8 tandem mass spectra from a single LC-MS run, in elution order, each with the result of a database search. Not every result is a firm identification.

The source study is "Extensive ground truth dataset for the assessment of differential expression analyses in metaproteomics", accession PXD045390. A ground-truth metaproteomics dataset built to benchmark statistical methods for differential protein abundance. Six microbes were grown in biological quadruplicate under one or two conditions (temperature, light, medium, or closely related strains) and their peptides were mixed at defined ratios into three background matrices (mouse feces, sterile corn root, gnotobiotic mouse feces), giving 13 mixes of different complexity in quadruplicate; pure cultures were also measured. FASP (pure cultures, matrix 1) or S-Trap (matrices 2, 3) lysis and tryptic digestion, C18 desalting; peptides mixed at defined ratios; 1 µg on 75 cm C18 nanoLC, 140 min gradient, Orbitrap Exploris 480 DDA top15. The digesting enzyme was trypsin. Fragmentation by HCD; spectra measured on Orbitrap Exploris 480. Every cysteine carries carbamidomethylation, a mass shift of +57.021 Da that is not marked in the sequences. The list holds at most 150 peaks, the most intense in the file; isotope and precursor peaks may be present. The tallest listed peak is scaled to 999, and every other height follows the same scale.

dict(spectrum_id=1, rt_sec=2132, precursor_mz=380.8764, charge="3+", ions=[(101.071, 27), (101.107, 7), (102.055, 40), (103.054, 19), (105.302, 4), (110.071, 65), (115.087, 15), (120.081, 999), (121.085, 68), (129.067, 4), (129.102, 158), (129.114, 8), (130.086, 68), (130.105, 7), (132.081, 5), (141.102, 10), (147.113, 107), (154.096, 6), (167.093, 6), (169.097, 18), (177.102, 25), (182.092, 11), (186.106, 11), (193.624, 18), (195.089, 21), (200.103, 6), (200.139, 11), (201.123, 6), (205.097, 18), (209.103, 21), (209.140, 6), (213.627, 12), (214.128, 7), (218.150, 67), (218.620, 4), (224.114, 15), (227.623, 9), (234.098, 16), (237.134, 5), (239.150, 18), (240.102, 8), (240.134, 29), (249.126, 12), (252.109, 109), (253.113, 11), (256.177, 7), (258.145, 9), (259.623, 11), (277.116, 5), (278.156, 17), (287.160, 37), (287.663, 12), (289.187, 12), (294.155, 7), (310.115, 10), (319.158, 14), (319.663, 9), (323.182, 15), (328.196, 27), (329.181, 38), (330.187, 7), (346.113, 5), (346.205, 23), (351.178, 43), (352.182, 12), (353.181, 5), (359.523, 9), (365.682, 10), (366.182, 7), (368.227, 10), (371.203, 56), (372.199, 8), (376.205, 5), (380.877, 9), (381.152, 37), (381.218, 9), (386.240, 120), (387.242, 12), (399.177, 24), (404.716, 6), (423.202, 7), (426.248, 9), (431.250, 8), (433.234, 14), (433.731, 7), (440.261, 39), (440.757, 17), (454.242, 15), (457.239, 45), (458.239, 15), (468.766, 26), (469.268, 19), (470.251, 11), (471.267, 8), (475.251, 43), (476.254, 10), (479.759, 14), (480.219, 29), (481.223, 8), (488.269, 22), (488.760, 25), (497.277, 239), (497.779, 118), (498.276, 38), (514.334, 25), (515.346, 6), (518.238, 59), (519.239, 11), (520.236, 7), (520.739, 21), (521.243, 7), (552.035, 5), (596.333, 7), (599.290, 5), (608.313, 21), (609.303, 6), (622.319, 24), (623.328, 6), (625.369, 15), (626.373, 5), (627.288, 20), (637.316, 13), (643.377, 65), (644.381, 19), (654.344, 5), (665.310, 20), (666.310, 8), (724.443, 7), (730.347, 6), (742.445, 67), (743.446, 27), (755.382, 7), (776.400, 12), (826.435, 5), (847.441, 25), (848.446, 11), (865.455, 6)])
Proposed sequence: no peptide assigned
Neutral mass: 1139.607 Da
Seems to contain ions of: VRDM(ox)FEQAK (3+), giving y1 147.113, y2 218.150, b2 256.177, b3 371.203, y4 475.251, b4 518.238, y5 622.319, b5 665.310

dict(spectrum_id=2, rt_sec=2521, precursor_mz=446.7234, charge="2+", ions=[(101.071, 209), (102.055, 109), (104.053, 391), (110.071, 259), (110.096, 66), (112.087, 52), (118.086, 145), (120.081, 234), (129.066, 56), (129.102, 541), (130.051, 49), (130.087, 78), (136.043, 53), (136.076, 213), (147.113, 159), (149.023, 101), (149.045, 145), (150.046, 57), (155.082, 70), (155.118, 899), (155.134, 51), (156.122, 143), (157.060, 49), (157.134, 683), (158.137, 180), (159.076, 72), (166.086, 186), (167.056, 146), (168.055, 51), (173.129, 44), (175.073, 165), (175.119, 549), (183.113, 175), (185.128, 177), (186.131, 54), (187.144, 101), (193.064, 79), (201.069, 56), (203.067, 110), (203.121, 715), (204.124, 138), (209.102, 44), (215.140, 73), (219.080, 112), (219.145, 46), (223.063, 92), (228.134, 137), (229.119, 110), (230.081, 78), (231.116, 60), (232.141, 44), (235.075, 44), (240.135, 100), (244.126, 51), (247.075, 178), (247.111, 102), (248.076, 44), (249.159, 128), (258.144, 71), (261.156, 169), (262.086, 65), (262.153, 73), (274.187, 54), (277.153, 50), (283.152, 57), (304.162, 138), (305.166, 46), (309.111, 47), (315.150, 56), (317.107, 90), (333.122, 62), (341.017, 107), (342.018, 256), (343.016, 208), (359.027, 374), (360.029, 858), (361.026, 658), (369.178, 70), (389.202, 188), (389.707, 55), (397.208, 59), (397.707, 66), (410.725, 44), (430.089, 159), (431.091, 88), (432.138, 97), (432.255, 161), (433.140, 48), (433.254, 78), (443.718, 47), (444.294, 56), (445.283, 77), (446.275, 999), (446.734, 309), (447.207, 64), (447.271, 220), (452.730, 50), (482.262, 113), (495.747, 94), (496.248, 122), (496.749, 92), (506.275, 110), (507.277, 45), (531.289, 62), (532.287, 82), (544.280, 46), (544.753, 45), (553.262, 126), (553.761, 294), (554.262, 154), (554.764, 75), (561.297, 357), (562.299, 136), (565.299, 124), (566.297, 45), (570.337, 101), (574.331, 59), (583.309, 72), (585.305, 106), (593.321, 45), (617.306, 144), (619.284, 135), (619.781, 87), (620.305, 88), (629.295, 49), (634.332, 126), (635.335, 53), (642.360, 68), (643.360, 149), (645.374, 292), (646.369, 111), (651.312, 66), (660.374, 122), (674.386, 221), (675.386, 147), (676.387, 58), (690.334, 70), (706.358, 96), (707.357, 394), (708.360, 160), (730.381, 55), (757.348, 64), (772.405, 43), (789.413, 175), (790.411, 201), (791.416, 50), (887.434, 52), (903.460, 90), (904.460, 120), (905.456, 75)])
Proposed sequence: no peptide assigned
Neutral mass: 891.432 Da

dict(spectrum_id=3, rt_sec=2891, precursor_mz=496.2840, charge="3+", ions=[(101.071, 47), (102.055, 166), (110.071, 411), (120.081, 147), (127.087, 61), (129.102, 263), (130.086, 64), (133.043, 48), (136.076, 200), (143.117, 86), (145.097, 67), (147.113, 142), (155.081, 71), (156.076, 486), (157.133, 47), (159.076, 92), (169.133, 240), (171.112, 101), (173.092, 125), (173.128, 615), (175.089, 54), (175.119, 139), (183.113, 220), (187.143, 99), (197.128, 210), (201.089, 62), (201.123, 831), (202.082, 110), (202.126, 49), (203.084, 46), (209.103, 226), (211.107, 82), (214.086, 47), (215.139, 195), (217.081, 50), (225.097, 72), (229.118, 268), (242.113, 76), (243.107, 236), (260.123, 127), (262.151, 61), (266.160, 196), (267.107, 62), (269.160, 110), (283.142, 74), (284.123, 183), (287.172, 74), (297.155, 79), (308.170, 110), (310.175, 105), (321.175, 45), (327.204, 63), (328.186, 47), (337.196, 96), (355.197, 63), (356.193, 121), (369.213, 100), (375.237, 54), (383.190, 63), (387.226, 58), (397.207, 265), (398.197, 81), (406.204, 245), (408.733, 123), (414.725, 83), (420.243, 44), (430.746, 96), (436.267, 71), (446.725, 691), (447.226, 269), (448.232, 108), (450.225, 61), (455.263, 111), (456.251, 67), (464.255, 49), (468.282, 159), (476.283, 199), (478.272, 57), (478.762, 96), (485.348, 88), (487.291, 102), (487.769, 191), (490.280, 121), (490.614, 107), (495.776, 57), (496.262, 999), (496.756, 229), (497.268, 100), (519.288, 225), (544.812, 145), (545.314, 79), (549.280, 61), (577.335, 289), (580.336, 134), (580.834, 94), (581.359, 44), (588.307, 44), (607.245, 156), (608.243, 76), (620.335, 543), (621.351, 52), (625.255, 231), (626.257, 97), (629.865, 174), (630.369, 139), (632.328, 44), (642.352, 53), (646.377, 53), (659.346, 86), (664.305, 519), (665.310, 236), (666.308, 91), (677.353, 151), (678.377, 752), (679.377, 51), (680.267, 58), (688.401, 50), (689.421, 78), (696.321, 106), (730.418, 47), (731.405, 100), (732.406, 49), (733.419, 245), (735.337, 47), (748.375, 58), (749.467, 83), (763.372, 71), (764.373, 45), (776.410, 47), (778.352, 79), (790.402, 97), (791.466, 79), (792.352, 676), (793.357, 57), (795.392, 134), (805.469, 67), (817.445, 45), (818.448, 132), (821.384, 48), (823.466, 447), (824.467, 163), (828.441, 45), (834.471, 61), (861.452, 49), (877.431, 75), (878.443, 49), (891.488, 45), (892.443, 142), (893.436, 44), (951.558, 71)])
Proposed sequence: not identified
Neutral mass: 1485.830 Da
Seems to contain ions of: TGTLTIGSSR (2+), giving b2 159.076, y1 175.119, b3 260.123, y2 262.151, y4 406.204, y5 519.288, y6 620.335, y7 733.419, y8 834.471, y9 891.488

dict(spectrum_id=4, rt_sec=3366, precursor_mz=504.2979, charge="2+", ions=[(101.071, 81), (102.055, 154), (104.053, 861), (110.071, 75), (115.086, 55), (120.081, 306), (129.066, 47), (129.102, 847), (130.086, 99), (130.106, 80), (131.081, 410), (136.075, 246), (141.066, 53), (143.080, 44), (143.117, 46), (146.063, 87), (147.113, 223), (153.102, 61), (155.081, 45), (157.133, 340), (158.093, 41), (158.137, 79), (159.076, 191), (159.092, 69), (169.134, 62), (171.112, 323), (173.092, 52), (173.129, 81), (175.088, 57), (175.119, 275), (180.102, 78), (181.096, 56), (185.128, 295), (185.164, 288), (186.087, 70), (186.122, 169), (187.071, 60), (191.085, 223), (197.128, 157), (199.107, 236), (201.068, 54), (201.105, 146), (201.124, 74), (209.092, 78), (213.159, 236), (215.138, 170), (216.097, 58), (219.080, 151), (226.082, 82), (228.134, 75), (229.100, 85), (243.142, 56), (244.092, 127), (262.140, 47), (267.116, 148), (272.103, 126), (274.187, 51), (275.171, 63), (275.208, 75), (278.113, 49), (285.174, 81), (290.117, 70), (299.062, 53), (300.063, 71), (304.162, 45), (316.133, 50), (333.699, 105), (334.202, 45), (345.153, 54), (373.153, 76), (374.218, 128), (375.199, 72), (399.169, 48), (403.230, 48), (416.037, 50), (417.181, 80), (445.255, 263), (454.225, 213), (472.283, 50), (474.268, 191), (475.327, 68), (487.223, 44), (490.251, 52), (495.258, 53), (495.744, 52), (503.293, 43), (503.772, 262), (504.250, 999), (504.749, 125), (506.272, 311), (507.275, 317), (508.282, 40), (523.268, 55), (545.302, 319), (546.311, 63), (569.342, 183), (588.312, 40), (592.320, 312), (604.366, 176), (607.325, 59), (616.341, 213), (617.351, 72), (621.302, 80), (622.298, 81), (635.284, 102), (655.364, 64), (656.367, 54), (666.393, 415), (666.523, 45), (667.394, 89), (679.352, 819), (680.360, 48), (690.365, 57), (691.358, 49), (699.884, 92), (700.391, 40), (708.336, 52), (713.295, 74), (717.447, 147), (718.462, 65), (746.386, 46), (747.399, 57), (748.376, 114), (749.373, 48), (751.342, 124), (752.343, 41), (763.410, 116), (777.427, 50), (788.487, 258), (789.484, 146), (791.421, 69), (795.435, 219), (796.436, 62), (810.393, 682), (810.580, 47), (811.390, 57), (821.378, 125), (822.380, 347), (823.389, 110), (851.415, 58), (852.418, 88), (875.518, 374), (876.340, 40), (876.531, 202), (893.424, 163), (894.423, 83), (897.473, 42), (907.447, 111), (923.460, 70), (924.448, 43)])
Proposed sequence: LVEPPPTVR (0.55)
Neutral mass: 1006.581 Da
Fragment ions:
- y1 +R, 175.119
- y2 +V, 274.187
- y4 +PT, 472.283
- y5 +P, 569.342
- y5²⁺, 285.174
- y6 +P, 666.393
- y6²⁺, 333.699
- y7 +E, 795.435
- b2 +LV, 213.159
- y1-NH3, 158.093
- y4-NH3²⁺, 228.134
- y7-H2O, 777.427
- a2, 185.164
- Imm-E, 102.055
- y6²⁺ 13C, 334.202
- y6 13C, 667.394
- y7 13C, 796.436
Likely also present: TPMSFAGAAR (2+), giving b2 199.107, b4 417.181, y5 445.255, y6 592.320, b6 635.284, y7 679.352, y8 810.393, y9 907.447

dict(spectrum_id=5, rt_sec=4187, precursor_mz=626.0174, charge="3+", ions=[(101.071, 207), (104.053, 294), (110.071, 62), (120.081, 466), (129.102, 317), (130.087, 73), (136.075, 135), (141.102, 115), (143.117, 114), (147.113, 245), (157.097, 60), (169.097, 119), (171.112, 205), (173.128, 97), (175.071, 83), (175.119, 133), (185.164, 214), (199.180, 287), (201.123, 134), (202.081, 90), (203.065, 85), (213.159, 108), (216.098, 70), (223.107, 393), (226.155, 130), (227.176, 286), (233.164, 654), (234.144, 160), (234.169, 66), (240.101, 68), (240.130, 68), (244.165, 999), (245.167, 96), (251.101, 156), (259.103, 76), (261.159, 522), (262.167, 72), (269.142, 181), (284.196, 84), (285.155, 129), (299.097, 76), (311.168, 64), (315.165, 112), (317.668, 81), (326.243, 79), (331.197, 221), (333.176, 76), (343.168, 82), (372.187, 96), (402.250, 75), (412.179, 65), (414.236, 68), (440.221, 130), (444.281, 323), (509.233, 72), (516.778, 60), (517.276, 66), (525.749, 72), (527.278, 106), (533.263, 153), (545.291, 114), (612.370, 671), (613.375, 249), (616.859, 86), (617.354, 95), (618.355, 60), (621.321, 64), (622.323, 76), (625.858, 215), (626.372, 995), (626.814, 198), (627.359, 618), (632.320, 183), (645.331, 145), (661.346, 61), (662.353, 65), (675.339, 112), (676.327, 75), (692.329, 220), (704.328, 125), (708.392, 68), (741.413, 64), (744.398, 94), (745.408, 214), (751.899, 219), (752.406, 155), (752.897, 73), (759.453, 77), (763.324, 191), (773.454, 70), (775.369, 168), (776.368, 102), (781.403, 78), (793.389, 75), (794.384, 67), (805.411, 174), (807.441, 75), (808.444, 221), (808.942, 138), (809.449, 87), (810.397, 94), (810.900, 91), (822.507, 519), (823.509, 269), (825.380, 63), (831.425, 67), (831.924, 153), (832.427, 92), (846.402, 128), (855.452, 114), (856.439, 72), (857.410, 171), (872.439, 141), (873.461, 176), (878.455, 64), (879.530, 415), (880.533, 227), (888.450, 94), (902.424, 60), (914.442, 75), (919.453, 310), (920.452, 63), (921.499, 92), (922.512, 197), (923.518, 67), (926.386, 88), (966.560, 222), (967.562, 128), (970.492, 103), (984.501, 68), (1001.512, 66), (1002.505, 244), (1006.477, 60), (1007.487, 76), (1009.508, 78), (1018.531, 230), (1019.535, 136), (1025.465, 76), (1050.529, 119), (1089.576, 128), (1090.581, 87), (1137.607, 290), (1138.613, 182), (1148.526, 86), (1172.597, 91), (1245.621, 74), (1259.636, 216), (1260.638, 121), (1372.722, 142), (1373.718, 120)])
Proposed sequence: FLISGGLVAPEHKPADPK (0.90)
Elemental formula: C87H138N22O24; Error: +2.6 ppm; Share of listed intensity explained: 24%; Neutral mass: 1875.030 Da
Fragment ions:
- y1 +K, 147.113
- y2 +P, 244.165
- y5 +PAD, 527.278
- y9, 1018.531
- y10 +A, 1089.576
- y10²⁺, 545.291
- y14²⁺, 708.392
- y15²⁺ +S, 751.899
- y16²⁺ +I, 808.444
- b2 +FL, 261.159
- y1-H2O, 129.102
- y1-NH3, 130.087
- y2-H2O, 226.155
- y9-NH3, 1001.512
- a2, 233.164
- internal-SGG, 202.081
- internal-LVA, 284.196
- internal-ISGG, 315.165
- Imm-H, 110.071
- Imm-F, 120.081
- a2 13C, 234.169
- y2 13C, 245.167
- y15²⁺ 13C, 752.406
- y16²⁺ 13C, 808.942
- y16²⁺ 13C2, 809.449
- y9 13C, 1019.535
- y10 13C, 1090.581
Likely also present: DSMNLM(ox)DVSPK (2+), giving b2 203.065, y3 331.197, y6 692.329, y7 805.411, y8 919.453

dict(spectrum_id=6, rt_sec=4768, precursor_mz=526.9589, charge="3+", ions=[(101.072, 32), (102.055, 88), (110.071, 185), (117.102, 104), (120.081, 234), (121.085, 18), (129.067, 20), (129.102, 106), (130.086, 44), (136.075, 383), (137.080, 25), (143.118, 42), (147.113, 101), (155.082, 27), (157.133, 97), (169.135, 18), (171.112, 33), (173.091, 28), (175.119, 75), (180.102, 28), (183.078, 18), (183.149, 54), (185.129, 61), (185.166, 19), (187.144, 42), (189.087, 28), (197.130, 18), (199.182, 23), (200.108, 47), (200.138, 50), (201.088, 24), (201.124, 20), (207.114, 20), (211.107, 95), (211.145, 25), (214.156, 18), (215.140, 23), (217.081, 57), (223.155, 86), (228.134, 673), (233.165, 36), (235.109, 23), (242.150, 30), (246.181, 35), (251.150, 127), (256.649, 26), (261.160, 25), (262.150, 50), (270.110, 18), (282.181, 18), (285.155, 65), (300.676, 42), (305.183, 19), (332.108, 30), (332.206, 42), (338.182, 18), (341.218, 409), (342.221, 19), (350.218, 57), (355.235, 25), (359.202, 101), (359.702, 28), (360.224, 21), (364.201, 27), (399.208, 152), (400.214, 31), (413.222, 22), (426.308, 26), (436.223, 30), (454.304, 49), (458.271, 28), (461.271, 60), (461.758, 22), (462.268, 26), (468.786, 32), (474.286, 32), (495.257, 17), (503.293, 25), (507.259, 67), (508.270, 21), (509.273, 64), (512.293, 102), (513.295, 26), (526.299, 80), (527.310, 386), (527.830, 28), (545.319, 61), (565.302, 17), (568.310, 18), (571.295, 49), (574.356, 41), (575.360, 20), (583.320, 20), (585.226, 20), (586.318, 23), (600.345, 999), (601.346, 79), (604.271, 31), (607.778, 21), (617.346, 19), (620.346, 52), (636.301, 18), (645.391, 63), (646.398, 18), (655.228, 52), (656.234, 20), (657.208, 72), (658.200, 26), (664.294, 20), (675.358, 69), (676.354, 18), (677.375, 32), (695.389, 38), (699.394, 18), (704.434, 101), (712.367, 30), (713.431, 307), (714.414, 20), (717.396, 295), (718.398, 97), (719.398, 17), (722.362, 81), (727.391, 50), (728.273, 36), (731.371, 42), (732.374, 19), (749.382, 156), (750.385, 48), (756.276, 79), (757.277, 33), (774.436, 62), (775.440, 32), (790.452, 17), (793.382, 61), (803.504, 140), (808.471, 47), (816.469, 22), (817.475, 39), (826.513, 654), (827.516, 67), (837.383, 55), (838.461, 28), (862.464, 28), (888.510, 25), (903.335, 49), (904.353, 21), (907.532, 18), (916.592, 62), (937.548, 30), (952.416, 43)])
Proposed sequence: IKADGTYIPLAMGTK (0.90)
Elemental formula: C71H119N17O21S; Error: +3.9 ppm; Share of listed intensity explained: 16%; Neutral mass: 1577.855 Da
Fragment ions:
- y1 +K, 147.113
- y3 +GT, 305.183
- y4 +M, 436.223
- y5 +A, 507.259
- y6 +L, 620.346
- y7 +P, 717.396
- y7²⁺, 359.202
- b6, 586.318
- b7 +Y, 749.382
- b8 +I, 862.464
- y1-H2O, 129.102
- y1-NH3, 130.086
- b6-H2O, 568.310
- b7-H2O, 731.371
- Imm-Y, 136.075
- Imm-Y 13C, 137.080
- y7²⁺ 13C, 359.702
- y7 13C, 718.398
- y7 13C2, 719.398
- b7-H2O 13C, 732.374
- b7 13C, 750.385
Likely also present: HLVPFTIVK (2+), giving y2 246.181, b2 251.150, b3 350.218, b6 695.389, y6 704.434, y7 803.504, b7 808.471, y8 916.592

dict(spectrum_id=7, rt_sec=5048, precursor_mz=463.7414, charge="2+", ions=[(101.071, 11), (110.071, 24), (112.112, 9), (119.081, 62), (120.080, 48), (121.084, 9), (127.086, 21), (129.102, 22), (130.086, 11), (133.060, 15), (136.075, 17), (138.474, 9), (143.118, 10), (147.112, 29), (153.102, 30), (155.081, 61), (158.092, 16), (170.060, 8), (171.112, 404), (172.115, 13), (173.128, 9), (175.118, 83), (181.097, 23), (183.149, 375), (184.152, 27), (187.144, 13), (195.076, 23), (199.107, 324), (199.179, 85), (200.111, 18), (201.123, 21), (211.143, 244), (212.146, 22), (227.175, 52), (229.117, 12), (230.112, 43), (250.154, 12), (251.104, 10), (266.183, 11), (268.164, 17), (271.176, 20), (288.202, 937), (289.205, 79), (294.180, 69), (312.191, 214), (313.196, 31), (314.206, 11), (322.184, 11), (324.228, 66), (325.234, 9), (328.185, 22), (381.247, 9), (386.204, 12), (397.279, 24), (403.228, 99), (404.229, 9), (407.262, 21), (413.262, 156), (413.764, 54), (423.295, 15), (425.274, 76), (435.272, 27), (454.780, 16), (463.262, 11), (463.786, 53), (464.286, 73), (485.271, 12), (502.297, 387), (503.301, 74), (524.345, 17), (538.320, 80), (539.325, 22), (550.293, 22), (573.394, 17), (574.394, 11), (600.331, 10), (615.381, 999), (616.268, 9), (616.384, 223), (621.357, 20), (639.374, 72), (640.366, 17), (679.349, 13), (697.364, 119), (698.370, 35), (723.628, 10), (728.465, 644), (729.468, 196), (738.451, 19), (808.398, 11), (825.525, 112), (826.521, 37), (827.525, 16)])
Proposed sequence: TQFDIFR (0.80)
Neutral mass: 925.468 Da
Fragment ions:
- y1 +R, 175.118
- y2 +F, 322.184
- y3 +I, 435.272
- y4 +D, 550.293
- y5 +F, 697.364
- b2 +TQ, 230.112
- y1-NH3, 158.092
- y5-H2O, 679.349
- y6-NH3, 808.398
- Imm-Q, 101.071
- Imm-F, 120.080
- Imm-F 13C, 121.084
- y5 13C, 698.370
Likely also present: TPILVDLR (2+), giving b2 199.107, y2 288.202, b3 312.191, y3 403.228, b4 425.274, y4 502.297, b5 524.345, y5 615.381, y6 728.465

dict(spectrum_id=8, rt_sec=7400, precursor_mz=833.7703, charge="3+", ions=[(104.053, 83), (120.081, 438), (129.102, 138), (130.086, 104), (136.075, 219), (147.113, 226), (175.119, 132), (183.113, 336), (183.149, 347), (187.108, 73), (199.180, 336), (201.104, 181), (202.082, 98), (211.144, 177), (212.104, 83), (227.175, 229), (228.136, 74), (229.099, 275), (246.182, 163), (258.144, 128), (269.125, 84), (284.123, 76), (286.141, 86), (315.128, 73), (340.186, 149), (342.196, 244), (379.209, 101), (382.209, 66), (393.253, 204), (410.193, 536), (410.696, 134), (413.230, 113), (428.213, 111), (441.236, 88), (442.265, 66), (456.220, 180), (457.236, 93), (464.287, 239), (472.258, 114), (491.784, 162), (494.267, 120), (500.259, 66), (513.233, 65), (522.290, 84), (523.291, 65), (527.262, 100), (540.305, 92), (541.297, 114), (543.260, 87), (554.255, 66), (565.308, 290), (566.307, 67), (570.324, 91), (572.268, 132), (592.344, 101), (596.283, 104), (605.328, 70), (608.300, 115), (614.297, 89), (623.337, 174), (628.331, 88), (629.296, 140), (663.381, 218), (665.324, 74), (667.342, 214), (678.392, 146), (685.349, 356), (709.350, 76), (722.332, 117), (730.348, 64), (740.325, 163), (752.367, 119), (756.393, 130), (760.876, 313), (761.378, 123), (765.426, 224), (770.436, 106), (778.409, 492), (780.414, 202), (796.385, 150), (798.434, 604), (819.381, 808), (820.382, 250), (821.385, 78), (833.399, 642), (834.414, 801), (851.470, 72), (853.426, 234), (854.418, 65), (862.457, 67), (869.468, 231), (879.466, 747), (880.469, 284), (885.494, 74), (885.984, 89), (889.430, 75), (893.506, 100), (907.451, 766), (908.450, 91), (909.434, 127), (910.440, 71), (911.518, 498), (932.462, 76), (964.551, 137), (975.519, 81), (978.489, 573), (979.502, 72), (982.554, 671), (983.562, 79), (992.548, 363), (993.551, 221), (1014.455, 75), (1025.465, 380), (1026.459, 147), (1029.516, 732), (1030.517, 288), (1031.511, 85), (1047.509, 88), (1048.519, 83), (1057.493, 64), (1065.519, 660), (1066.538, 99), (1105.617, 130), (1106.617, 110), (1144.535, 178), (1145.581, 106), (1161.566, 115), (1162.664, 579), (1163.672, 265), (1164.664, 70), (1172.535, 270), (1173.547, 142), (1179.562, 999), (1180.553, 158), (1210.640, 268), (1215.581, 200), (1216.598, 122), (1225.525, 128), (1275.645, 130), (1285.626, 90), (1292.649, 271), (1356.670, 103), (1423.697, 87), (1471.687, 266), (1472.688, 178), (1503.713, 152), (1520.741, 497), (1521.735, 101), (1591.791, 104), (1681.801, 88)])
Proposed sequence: not identified
Neutral mass: 2498.289 Da
Seems to contain ions of: DRNPDAALGDFIADPLPPMDFGR (3+), giving y1 175.119, y3 379.209, y6 722.332, y7 819.381, b9 910.440, y8 932.462, b10 1025.465, y9 1029.516, b11 1172.535, y11 1215.581, b14 1471.687